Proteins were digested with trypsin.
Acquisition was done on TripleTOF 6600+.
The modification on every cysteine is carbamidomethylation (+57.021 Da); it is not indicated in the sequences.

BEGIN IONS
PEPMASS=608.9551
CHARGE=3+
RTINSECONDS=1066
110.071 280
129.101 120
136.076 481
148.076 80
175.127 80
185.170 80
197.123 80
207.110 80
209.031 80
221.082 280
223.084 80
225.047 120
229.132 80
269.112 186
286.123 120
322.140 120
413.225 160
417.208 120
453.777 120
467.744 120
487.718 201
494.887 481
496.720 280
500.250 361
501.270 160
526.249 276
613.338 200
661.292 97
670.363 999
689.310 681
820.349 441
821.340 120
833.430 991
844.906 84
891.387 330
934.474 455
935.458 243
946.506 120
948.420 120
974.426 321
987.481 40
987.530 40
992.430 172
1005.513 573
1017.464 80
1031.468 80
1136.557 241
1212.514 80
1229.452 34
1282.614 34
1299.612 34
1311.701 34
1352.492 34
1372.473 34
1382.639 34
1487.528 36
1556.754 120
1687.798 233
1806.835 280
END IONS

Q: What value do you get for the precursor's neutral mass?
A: M = (m/z − 1.00728) × 3 = 1823.843 Da.

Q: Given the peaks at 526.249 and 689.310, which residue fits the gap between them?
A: That is a gap of 163.061, so it matches tyrosine (Y) (residue mass 163.063).

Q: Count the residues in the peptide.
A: It contains 16 residues.

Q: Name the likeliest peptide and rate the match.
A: HMASVYMATYGLSHTR
Estimated confidence: 99%

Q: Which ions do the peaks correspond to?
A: [(110.071, "immonium H"), (136.076, "immonium Y"), (269.112, "b2"), (322.140, "int(TYG)"), (413.225, "y3"), (467.744, "y8^2+"), (487.718, "b9-H2O^2+"), (496.720, "b9^2+"), (500.250, "y4"), (526.249, "b5"), (613.338, "y5"), (670.363, "y6"), (689.310, "b6"), (820.349, "b7"), (833.430, "y7"), (891.387, "b8"), (934.474, "y8"), (974.426, "b9-H2O"), (992.430, "b9"), (1005.513, "y9"), (1136.557, "y10"), (1212.514, "b11"), (1299.612, "y11"), (1556.754, "y14"), (1687.798, "y15")]